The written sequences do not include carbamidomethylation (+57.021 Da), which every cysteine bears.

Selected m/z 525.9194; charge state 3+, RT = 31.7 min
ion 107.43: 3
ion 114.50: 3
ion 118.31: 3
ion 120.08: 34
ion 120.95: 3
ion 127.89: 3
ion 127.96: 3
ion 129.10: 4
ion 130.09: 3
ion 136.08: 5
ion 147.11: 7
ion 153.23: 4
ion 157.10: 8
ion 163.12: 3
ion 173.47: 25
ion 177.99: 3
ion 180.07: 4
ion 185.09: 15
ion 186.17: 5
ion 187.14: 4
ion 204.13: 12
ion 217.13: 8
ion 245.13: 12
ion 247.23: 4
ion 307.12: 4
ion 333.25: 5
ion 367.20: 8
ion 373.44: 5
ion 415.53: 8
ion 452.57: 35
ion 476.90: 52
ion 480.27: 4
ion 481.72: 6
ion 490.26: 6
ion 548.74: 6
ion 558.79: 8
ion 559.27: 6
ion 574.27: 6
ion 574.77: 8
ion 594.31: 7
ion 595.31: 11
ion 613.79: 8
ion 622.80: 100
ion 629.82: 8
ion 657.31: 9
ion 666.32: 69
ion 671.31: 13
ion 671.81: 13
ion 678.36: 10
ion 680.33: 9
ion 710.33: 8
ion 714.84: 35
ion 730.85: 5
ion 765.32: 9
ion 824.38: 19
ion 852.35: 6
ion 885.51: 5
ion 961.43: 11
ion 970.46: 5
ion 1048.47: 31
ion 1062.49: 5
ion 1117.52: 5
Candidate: FPSPVSHNDDLYGK
Est. probability: 99%
Molecular formula: C71H102N18O23
Theoretical neutral mass: 1574.7365 Da
Error: -0.1 ppm
Intensity explained: 66%
Neutral mass: 1574.736 Da
Residues whose order the peaks leave open: none
Assigned peaks:
| m/z | ion |
|---|---|
| 120.08 | imm F |
| 129.10 | y1-H2O |
| 130.09 | y1-NH3 |
| 136.08 | imm Y |
| 147.11 | y1 |
| 157.10 | internal-PS-CO |
| 185.09 | internal-PS |
| 204.13 | y2 |
| 217.13 | a2 |
| 245.13 | b2 |
| 367.20 | y3 |
| 415.53 | y11^3+ |
| 476.90 | y13^3+ |
| 480.27 | y4 |
| 548.74 | b10^2+ |
| 574.27 | y10^2+ |
| 595.31 | y5 |
| 613.79 | y11-H2O^2+ |
| 622.80 | y11^2+ |
| 657.31 | y12-H2O^2+ |
| 666.32 | y12^2+ |
| 710.33 | y6 |
| 714.84 | y13^2+ |
| 824.38 | y7 |
| 961.43 | y8 |
| 1048.47 | y9 |

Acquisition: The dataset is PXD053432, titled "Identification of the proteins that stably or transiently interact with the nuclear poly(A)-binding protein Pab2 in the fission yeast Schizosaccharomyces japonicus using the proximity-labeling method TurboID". The analysed material came from Schizosaccharomyces japonicus. Recorded for this sample: material: vegetative cells; genotype: parental strain (untagged); treatment: no bait (parental control); extract: streptavidin enrichment of biotinylated proteins. Enzyme used for proteolysis: trypsin. Fragmentation: HCD; instrument: Orbitrap Fusion.